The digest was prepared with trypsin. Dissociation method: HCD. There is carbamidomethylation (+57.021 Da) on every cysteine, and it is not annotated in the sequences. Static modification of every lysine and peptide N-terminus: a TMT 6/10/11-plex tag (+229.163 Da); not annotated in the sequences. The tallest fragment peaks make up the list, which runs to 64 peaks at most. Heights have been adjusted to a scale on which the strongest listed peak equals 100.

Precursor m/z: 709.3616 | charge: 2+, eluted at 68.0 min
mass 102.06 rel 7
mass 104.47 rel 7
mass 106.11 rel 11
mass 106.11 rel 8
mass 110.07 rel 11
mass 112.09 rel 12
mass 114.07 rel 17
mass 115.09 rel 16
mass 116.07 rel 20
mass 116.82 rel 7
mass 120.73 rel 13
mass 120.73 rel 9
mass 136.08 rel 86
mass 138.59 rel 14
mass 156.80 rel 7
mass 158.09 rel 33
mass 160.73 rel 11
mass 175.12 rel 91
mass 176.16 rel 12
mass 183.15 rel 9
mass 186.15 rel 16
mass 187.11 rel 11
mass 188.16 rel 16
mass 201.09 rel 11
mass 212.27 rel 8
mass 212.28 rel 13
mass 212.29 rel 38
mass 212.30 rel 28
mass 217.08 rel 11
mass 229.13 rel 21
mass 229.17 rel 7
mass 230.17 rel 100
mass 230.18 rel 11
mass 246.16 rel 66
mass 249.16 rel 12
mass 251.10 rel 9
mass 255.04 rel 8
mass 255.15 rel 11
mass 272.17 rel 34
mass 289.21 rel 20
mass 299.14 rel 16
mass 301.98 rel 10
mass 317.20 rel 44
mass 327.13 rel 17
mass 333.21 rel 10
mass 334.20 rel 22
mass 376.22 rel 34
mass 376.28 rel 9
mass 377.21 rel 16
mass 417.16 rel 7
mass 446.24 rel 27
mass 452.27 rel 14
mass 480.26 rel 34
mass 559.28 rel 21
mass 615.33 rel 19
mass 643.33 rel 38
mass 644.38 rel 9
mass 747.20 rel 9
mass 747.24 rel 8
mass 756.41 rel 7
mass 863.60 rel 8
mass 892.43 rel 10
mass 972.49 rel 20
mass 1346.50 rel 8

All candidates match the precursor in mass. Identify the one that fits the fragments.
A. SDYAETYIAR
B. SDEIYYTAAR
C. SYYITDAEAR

Choice C (SYYITDAEAR).

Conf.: 99%
Fragment matches:
ion	m/z
E immonium	102.06
R-NH3 immonium	112.09
Y immonium	136.08
y1-NH3	158.09
y1	175.12
internal-AE	201.09
internal-TD	217.08
y2-NH3	229.13
intact tag	230.17
y2	246.16
a1	289.21
internal-YY-CO	299.14
b1	317.20
internal-YY	327.13
internal-TDAE	417.16
y4	446.24
a2	452.27
b2	480.26
a3	615.33
b3	643.33
b4	756.41
b6	972.49